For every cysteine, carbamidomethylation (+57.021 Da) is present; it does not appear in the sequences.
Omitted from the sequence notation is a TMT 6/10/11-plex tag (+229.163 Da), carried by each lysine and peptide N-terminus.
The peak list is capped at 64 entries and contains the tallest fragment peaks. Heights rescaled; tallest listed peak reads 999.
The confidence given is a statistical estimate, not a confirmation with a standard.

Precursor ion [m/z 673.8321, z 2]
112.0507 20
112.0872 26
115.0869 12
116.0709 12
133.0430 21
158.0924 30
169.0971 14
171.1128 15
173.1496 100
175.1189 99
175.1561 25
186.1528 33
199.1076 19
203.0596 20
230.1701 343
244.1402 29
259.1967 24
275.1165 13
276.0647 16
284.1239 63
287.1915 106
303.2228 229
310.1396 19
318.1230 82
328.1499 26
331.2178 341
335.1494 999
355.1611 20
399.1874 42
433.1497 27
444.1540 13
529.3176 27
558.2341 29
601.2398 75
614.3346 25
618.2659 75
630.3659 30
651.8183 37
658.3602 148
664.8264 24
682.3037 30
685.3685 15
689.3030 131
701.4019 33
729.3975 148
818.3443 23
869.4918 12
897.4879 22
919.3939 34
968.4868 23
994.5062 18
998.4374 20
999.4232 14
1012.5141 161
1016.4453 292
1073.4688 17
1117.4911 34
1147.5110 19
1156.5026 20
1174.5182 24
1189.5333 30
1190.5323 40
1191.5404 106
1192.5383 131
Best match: TPTEAPADCR, 0.99
Modified residues: only the fixed ones
Molecular formula: C52[13C]4H92N15[15N]O20S
Theoretical neutral mass: 1345.6499 Da
Cleavages seen: 8 of 9
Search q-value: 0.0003
Matched peaks: {"imm R-17": 112.0872, "imm C(cam)": 133.0430, "y1-17": 158.0924, "internal AP": 169.0971, "internal PT-28": 171.1128, "y1": 175.1189, "internal PT": 199.1076, "tag ion": 230.1701, "internal DC": 276.0647, "internal PAD": 284.1239, "a1": 303.2228, "internal PTE-18": 310.1396, "y2-17": 318.1230, "internal PTE": 328.1499, "b1": 331.2178, "y2": 335.1494, "internal APAD": 355.1611, "internal PTEA": 399.1874, "y3-17": 433.1497, "internal PADC": 444.1540, "b3": 529.3176, "y5-17": 601.2398, "y5": 618.2659, "a4": 630.3659, "b4": 658.3602, "precursor-18^2": 664.8264, "y6": 689.3030, "a5": 701.4019, "b5": 729.3975, "y7": 818.3443, "a7": 869.4918, "b7": 897.4879, "y8": 919.3939, "b8-18": 994.5062, "y9-18": 998.4374, "y9-17": 999.4232, "b8": 1012.5141, "y9": 1016.4453}

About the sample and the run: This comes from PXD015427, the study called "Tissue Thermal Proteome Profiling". The sample derives from Rattus norvegicus. Proteolytic enzyme: trypsin. Instrument: Q Exactive (fragmentation by HCD).